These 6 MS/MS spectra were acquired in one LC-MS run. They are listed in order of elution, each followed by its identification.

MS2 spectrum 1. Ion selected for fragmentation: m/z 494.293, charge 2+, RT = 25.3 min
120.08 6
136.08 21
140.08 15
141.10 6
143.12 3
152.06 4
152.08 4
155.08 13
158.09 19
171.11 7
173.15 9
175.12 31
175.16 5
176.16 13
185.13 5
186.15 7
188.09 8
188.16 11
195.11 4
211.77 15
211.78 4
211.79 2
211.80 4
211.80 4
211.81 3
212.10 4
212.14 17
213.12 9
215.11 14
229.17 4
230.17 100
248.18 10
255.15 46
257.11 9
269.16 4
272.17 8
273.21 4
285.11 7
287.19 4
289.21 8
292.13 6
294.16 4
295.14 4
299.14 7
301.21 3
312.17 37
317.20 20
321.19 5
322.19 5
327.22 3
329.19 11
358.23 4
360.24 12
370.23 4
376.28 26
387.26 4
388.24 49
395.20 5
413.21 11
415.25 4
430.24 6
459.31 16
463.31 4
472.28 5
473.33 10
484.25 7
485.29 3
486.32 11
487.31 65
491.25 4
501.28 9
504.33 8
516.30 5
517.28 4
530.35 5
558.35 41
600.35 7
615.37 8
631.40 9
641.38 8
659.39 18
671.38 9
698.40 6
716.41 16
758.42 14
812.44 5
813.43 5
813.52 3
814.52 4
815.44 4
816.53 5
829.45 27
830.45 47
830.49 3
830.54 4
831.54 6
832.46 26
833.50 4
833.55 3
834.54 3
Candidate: [TMT6plex]-SAVATGPR
Estimated confidence: confident
Chemical formula: C39[13C]4H75N12[15N]O13; Calculated monoisotopic mass: 986.5712 Da; Protein match: Centromere protein V (Cenpv, Q9CXS4); Organism: Mus musculus
Matched peaks: whole tag = 230.17 | b3 = 487.31 | b2 = 388.24 | y2-NH3 = 255.15 | b4 = 558.35 | y3-NH3 = 312.17 | y1 = 175.12 | b1 = 317.20 | y1-NH3 = 158.09 | b5 = 659.39 | b6 = 716.41 | a3 = 459.31 | GP internal = 155.08 | a2 = 360.24 | y3 = 329.19 | y4-NH3 = 413.21 | a5 = 631.40 | y5 = 501.28 | y7 = 671.38 | b5-H2O = 641.38 | y2 = 272.17 | a1 = 289.21 | y5-NH3 = 484.25 | y6 = 600.35 | AV internal = 171.11 | b6-H2O = 698.40 | y4 = 430.24 | a4 = 530.35 | b2-H2O = 370.23 | AV-CO internal = 143.12 | p-H2O^2+ = 485.29

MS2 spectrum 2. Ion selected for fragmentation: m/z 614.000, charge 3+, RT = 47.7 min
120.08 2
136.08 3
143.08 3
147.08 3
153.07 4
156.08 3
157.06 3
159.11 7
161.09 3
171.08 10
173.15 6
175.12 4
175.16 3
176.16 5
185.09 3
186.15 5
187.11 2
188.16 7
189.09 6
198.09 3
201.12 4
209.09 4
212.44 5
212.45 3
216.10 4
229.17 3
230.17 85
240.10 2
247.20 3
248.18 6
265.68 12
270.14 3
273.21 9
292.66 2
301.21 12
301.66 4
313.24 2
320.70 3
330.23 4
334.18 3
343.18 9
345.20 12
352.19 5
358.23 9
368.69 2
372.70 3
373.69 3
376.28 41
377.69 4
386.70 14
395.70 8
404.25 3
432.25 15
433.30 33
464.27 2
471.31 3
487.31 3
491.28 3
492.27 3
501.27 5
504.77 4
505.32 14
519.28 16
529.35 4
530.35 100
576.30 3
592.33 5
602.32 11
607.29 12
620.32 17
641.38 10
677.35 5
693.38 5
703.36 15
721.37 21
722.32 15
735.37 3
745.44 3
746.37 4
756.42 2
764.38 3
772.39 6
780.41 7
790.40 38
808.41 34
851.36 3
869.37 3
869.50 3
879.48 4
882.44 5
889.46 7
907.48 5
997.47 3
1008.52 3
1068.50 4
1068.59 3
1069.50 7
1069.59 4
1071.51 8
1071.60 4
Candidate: [TMT6plex]-AMSTTSVTSSQPGK[TMT6plex]
Estimated confidence: confident
Chemical formula: C71[13C]8H136N18[15N]2O27S; Calculated monoisotopic mass: 1838.9814 Da; Protein match: Drebrin-like protein (Dbnl, Q62418); Organism: Mus musculus
Matched peaks: y3 = 530.35 | whole tag = 230.17 | y1 = 376.28 | b6-H2O = 790.40 | b6 = 808.41 | y2 = 433.30 | b5 = 721.37 | b4 = 620.32 | b3 = 519.28 | b2 = 432.25 | b5-H2O = 703.36 | y3^2+ = 265.68 | b1 = 301.21 | b4-H2O = 602.32 | ST-H2O internal = 171.08 | y4-NH3 = 641.38 | a1 = 273.21 | b7-H2O = 889.46 | a6 = 780.41 | SV-CO internal = 159.11 | ST internal = 189.09 | a5 = 693.38 | b7 = 907.48 | a4 = 592.33 | b3-H2O = 501.27 | a7 = 879.48 | VT internal = 201.12 | SQ internal = 216.10 | SQ-H2O internal = 198.09 | ST-CO internal = 161.09 | b8 = 1008.52 | a2 = 404.25 | y5 = 745.44 | a3 = 491.28 | SV internal = 187.11

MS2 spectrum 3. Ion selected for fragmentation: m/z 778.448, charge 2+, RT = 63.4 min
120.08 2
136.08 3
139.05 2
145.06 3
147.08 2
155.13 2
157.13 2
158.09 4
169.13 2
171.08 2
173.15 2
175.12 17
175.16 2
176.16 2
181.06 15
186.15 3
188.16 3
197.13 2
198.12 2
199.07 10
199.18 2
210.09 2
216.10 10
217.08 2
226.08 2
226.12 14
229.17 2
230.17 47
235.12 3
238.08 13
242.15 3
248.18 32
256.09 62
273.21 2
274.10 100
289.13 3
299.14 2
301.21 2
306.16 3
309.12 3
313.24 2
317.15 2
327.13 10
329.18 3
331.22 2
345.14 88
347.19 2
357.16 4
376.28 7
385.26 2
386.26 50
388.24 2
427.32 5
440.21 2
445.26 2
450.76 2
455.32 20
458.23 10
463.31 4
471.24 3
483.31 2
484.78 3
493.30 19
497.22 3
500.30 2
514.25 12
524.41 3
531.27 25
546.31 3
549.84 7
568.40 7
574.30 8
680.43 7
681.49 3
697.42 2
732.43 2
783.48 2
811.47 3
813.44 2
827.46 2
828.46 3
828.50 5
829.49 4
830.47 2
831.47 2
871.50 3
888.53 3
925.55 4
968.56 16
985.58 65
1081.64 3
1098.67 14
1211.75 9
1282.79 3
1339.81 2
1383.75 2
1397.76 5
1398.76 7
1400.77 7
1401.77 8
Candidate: [Acetyl]-SSGALLPK[TMT6plex]PQMR
Estimated confidence: confident
Chemical formula: C65[13C]4H119N18[15N]O19S; Calculated monoisotopic mass: 1554.8755 Da; Protein match: Cytochrome c oxidase subunit 6C (Cox6c, Q9CPQ1); Organism: Mus musculus
Matched peaks: b3 = 274.10 | b4 = 345.14 | y6 = 985.58 | b3-H2O = 256.09 | whole tag = 230.17 | y4 = 531.27 | PK[TMT6plex] internal = 455.32 | y6^2+ = 493.30 | y1 = 175.12 | y6-NH3 = 968.56 | PQ internal = 226.12 | y7 = 1098.67 | y4-NH3 = 514.25 | b4-H2O = 327.13 | SGA internal = 216.10 | b5 = 458.23 | b2-H2O = 199.07 | y8 = 1211.75 | y7^2+ = 549.84 | PK[TMT6plex]PQ internal = 680.43 | LPK[TMT6plex] internal = 568.40 | PK[TMT6plex]-CO internal = 427.32 | y1-NH3 = 158.09 | PQM internal = 357.16 | y5 = 888.53 | y5-NH3 = 871.50 | SG internal = 145.06 | y7-NH3 = 1081.64 | PK[TMT6plex]PQM internal = 811.47 | GAL internal = 242.15 | LLPK[TMT6plex] internal = 681.49 | y2 = 306.16 | y2-NH3 = 289.13 | y9 = 1282.79 | y6-NH3^2+ = 484.78 | SGAL internal = 329.18 | PQ-CO internal = 198.12 | y10 = 1339.81 | b5-H2O = 440.21 | a4 = 317.15 | b2 = 217.08

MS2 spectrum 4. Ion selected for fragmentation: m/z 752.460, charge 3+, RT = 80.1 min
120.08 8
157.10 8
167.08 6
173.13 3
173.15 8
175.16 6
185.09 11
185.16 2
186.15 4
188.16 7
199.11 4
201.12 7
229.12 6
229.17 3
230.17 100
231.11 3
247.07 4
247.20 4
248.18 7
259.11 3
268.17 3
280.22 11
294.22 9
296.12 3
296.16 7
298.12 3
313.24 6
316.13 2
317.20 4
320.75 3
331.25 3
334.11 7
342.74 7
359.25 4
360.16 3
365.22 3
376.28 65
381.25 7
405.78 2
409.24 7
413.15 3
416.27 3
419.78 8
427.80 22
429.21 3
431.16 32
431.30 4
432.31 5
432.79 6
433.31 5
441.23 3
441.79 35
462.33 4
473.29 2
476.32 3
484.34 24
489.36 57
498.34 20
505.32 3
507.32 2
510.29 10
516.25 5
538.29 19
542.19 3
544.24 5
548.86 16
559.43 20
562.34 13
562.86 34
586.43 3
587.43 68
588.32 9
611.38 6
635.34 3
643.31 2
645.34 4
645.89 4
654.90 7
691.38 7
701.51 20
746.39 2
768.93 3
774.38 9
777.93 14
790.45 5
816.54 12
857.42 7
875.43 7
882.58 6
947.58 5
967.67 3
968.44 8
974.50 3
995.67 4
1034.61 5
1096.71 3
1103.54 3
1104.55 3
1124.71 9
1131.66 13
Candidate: [TMT6plex]-K[TMT6plex]PPTLEPSMDIVLK[TMT6plex]
Estimated confidence: confident
Chemical formula: C95[13C]12H182N19[15N]3O27S; Calculated monoisotopic mass: 2254.3579 Da; Protein match: Ribosome-binding protein 1 (Rrbp1, Q99PL5); Organism: Mus musculus
Matched peaks: whole tag = 230.17 | b1 = 587.43 | y1 = 376.28 | y2 = 489.36 | b4^2+ = 441.79 | b6^2+ = 562.86 | PSMD internal = 431.16 | a1 = 559.43 | b5^2+ = 498.34 | y4 = 701.51 | PPTLE internal = 538.29 | b10^2+ = 777.93 | y8 = 1131.66 | y5 = 816.54 | PS internal = 185.09 | b6 = 1124.71 | b1^2+ = 294.22 | PS-CO internal = 157.10 | SMD internal = 334.11 | PPTL internal = 409.24 | PPT internal = 296.16 | b2^2+ = 342.74 | DI-CO internal = 201.12 | b8^2+ = 654.90 | b7^2+ = 611.38 | b4-H2O^2+ = 432.79 | PS-H2O internal = 167.08 | DI internal = 229.12 | b4 = 882.58 | y6 = 947.58 | y7 = 1034.61 | PSMDI internal = 544.24 | b8-H2O^2+ = 645.89 | MD internal = 247.07 | b5 = 995.67 | y1-NH3 = 359.25 | PT internal = 199.11 | PSM-H2O internal = 298.12 | PPTLEP internal = 635.34 | PTLE internal = 441.23 | a6 = 1096.71 | a5 = 967.67 | b10-H2O^2+ = 768.93 | MDI internal = 360.16 | PSM internal = 316.13 | PSMDIV internal = 643.31
Likely interfering peptide: [TMT6plex]-SVGDGETVEFDVVEGEK[TMT6plex] (3+, m/z 752.05): b2 = 416.27 | b3 = 473.29 | y2 = 505.32 | y3 = 562.34 | b4 = 588.32 | b5 = 645.34 | y4 = 691.38 | b6 = 774.38 | y5 = 790.45 | b7 = 875.43 | b8 = 974.50 | b9 = 1103.54

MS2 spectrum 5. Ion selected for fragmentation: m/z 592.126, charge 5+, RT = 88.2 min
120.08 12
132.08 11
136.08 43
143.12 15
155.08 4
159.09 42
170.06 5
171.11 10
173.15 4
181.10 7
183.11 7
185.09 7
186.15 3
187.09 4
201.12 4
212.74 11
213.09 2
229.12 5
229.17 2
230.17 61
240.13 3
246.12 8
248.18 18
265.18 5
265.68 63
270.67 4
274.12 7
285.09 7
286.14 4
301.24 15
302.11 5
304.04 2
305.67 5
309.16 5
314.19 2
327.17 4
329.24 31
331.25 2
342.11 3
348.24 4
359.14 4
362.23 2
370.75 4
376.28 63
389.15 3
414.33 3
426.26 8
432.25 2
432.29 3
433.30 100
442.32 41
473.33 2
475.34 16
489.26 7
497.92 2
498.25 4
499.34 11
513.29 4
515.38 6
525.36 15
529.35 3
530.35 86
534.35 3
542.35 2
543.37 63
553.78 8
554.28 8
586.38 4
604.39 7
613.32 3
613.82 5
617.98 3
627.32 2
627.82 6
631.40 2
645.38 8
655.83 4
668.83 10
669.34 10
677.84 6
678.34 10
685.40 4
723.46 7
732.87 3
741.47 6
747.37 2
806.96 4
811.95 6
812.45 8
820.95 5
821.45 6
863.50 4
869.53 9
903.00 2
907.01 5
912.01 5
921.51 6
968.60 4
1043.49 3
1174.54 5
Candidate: [TMT6plex]-VLTPTQVMNRPSSISWDGLDPGK[TMT6plex]
Estimated confidence: confident
Chemical formula: C125[13C]8H216N32[15N]2O39S; Calculated monoisotopic mass: 2955.5894 Da; Protein match: Phosphatidylethanolamine-binding protein 1 (Pebp1, P70296); Organism: Mus musculus
Matched peaks: y2 = 433.30 | y3 = 530.35 | y3^2+ = 265.68 | y1 = 376.28 | b3 = 543.37 | whole tag = 230.17 | immonium W = 159.09 | b2 = 442.32 | b1 = 329.24 | b3-H2O = 525.36 | a1 = 301.24 | GL-CO internal = 143.12 | GL internal = 171.11 | b6 = 869.53 | b13-H2O^2+ M+1 = 812.45 | y4 = 645.38 | SW-CO internal = 246.12 | PS internal = 185.09 | b5-H2O = 723.46 | SI-H2O internal = 183.11 | SW internal = 274.12 | b13^2+ M+1 = 821.45 | b13-H2O^2+ = 811.95 | a3 = 515.38 | b5 = 741.47 | b13^2+ = 820.95 | WD internal = 302.11 | PTQ-H2O internal = 309.16 | LD internal = 229.12 | b15-H2O^2+ = 912.01 | b10^2+ = 685.40 | DGL internal = 286.14 | WDG internal = 359.14 | b7 = 968.60 | PTQ internal = 327.17 | SI internal = 201.12 | PG internal = 155.08 | SWD internal = 389.15 | a2 = 414.33 | y4-H2O^2+ = 314.19 | DP internal = 213.09

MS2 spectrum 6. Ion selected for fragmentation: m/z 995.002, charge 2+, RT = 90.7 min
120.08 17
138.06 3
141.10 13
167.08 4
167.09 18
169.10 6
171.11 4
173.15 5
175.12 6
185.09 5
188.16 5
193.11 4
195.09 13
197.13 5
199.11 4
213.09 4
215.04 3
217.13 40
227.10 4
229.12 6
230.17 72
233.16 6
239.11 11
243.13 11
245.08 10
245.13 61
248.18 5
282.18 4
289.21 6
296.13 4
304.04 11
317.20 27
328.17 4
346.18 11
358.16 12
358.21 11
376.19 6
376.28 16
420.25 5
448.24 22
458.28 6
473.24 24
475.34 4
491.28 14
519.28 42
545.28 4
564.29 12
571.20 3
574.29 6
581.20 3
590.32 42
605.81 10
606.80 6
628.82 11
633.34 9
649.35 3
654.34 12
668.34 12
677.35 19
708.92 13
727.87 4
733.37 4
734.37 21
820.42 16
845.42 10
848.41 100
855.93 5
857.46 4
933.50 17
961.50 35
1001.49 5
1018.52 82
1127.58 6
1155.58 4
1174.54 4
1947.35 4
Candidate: [TMT6plex]-SMAASGNLGHTPFLDEL
Estimated confidence: confident
Chemical formula: C84[13C]4H138N21[15N]O28S; Calculated monoisotopic mass: 1987.9876 Da; Protein match: Cytochrome b-c1 complex subunit 2, mitochondrial (Uqcrc2, Q9DB77); Organism: Mus musculus
Matched peaks: b7 = 848.41 | b9 = 1018.52 | whole tag = 230.17 | PF internal = 245.13 | b4 = 590.32 | b3 = 519.28 | PF-CO internal = 217.13 | b8 = 961.50 | b1 = 317.20 | PFLD internal = 473.24 | b2 = 448.24 | b6 = 734.37 | b5 = 677.35 | GH-CO internal = 167.09 | immonium F = 120.08 | a8 = 933.50 | a7 = 820.42 | a3 = 491.28 | GH internal = 195.09 | b12-H2O^2+ = 668.34 | y3-H2O = 358.16 | HT internal = 239.11 | y2-H2O = 243.13 | PFL internal = 358.21 | b11^2+ = 628.82 | TPF internal = 346.18 | DE internal = 245.08 | LD internal = 229.12 | FLD internal = 376.19 | a1 = 289.21 | a10 = 1127.58 | b9-NH3 = 1001.49 | b15-H2O^2+ = 855.93 | a2 = 420.25 | TPF-H2O internal = 328.17 | y6 = 733.37 | TP internal = 199.11 | b10 = 1155.58 | GHT internal = 296.13 | LG internal = 171.11 | a5 = 649.35

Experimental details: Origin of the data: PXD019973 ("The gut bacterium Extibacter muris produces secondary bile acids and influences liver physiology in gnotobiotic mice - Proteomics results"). The sample is from Mus musculus. Liver lysed in urea/CHAPS buffer, desalted, TMT-10-plex labelled; nano-UPLC (C18, 150 min gradient) on Q Exactive HF; search against mouse UniProt in ProteomeDiscoverer 2.2. Sample conditions: material: liver. Digestion: trypsin. Instrument = Q Exactive HF.